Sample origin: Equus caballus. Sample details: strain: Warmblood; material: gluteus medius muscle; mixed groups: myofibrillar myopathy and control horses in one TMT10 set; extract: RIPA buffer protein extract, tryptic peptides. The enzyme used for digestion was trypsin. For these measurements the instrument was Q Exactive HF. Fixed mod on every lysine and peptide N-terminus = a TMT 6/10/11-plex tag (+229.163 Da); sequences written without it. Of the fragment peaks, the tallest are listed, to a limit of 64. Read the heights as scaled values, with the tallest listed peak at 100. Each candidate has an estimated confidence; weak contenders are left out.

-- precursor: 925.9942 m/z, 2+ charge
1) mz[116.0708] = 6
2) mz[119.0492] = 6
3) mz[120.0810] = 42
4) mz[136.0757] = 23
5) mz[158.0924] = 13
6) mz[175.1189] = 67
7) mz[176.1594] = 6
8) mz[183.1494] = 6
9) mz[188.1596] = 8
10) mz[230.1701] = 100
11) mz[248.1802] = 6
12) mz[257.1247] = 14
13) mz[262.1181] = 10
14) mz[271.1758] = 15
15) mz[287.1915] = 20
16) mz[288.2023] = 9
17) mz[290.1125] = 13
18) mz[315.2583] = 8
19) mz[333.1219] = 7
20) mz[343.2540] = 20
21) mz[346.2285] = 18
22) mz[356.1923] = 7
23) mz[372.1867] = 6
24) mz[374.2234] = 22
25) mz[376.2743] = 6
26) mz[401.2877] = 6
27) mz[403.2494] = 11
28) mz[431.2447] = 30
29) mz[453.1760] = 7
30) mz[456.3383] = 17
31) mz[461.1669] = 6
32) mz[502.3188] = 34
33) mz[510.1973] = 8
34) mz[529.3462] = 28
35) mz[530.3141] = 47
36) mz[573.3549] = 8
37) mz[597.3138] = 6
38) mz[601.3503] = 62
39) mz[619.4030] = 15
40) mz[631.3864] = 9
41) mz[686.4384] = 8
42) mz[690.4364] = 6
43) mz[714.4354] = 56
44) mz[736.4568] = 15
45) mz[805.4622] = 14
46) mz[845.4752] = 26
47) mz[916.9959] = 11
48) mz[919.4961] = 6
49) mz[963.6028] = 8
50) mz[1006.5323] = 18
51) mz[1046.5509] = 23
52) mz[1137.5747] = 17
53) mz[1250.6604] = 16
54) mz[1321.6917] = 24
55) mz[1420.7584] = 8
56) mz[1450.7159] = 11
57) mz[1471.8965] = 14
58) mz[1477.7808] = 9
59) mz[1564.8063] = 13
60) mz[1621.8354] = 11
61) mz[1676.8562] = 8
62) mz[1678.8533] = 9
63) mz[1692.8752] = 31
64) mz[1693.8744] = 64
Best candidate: GSGVALMSNFEQLLR [very high]
PTMs: only the fixed ones
Error: -10.0 ppm
Bond coverage: 13 of 14
From protein: Trimeric intracellular cation channel type A (TMEM38A, A0A5F5PSA8)
Location: 156-170
Neutral mass: 1849.974 Da
Order not shown by the fragments: F10-E11
Fragment matches:
1) mz[116.0708] = 6 <n/a>
2) mz[119.0492] = 6 <n/a>
3) mz[120.0810] = 42 <immonium F>
4) mz[136.0757] = 23 <n/a>
5) mz[158.0924] = 13 <y1-NH3>
6) mz[175.1189] = 67 <y1>
7) mz[176.1594] = 6 <n/a>
8) mz[183.1494] = 6 <n/a>
9) mz[188.1596] = 8 <n/a>
10) mz[230.1701] = 100 <tag ion>
11) mz[248.1802] = 6 <n/a>
12) mz[257.1247] = 14 <n/a>
13) mz[262.1181] = 10 <internal-NF>
14) mz[271.1758] = 15 <y2-NH3>
15) mz[287.1915] = 20 <b1>
16) mz[288.2023] = 9 <y2>
17) mz[290.1125] = 13 <n/a>
18) mz[315.2583] = 8 <n/a>
19) mz[333.1219] = 7 <internal-MSN>
20) mz[343.2540] = 20 <n/a>
21) mz[346.2285] = 18 <a2>
22) mz[356.1923] = 7 <n/a>
23) mz[372.1867] = 6 <n/a>
24) mz[374.2234] = 22 <b2>
25) mz[376.2743] = 6 <n/a>
26) mz[401.2877] = 6 <y3>
27) mz[403.2494] = 11 <a3>
28) mz[431.2447] = 30 <b3>
29) mz[453.1760] = 7 <n/a>
30) mz[456.3383] = 17 <n/a>
31) mz[461.1669] = 6 <n/a>
32) mz[502.3188] = 34 <a4>
33) mz[510.1973] = 8 <n/a>
34) mz[529.3462] = 28 <y4>
35) mz[530.3141] = 47 <b4>
36) mz[573.3549] = 8 <a5>
37) mz[597.3138] = 6 <n/a>
38) mz[601.3503] = 62 <b5>
39) mz[619.4030] = 15 <n/a>
40) mz[631.3864] = 9 <n/a>
41) mz[686.4384] = 8 <a6>
42) mz[690.4364] = 6 <n/a>
43) mz[714.4354] = 56 <b6>
44) mz[736.4568] = 15 <n/a>
45) mz[805.4622] = 14 <y6>
46) mz[845.4752] = 26 <b7>
47) mz[916.9959] = 11 <precursor-H2O^2>
48) mz[919.4961] = 6 <y7>
49) mz[963.6028] = 8 <n/a>
50) mz[1006.5323] = 18 <y8>
51) mz[1046.5509] = 23 <b9>
52) mz[1137.5747] = 17 <y9>
53) mz[1250.6604] = 16 <y10>
54) mz[1321.6917] = 24 <y11>
55) mz[1420.7584] = 8 <y12>
56) mz[1450.7159] = 11 <b12>
57) mz[1471.8965] = 14 <n/a>
58) mz[1477.7808] = 9 <y13>
59) mz[1564.8063] = 13 <y14>
60) mz[1621.8354] = 11 <n/a>
61) mz[1676.8562] = 8 <n/a>
62) mz[1678.8533] = 9 <n/a>
63) mz[1692.8752] = 31 <n/a>
64) mz[1693.8744] = 64 <n/a>